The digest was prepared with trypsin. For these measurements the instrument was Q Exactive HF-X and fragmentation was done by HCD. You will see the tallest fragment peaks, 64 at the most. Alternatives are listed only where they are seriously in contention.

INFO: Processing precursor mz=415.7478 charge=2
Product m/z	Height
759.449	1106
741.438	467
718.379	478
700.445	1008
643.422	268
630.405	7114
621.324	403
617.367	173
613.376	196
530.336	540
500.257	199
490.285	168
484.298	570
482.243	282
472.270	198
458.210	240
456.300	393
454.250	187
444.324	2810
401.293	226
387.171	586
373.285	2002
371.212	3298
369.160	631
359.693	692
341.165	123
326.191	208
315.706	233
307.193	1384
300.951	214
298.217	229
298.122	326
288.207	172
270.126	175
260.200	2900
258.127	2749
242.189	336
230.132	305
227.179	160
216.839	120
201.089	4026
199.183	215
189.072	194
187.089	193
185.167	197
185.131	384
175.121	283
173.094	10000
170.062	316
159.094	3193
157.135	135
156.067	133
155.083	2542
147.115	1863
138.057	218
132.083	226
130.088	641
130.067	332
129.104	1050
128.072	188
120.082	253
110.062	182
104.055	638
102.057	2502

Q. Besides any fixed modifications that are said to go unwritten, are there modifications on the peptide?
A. No modifications to list.

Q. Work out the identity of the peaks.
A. 147.115 is y1 +K, 260.200 is y2 +L, 373.285 is y3 +L, 444.324 is y4 +A, 630.405 is y5 +W, 315.706 is y5^2, 759.449 is y6 +E, 201.089 is b2 +AE, 387.171 is b3 +W, 458.210 is b4 +A, 129.104 is y1-H2O, 130.088 is y1-NH3, 242.189 is y2-H2O, 613.376 is y5-NH3, 307.193 is y5-NH3^2, 741.438 is y6-H2O, 369.160 is b3-H2O, 173.094 is a2, 157.135 is int AL-CO, 185.131 is int AL, 199.183 is int LL-CO, 227.179 is int LL, 230.132 is int WA-CO, 258.127 is int WA, 298.217 is int ALL, 371.212 is int WAL, 484.298 is int WALL, 500.257 is int EWAL, 102.057 is imm(E), 159.094 is imm(W)

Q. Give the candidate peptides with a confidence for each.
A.
1) AEWALLK (near certain)
Apparently also in the isolation window: MGIEILR/2 at m/z 416.25, with 175.121 is y1, 189.072 is b2, 288.207 is y2, 401.293 is y3, 530.336 is y4, 643.422 is y5, 700.445 is y6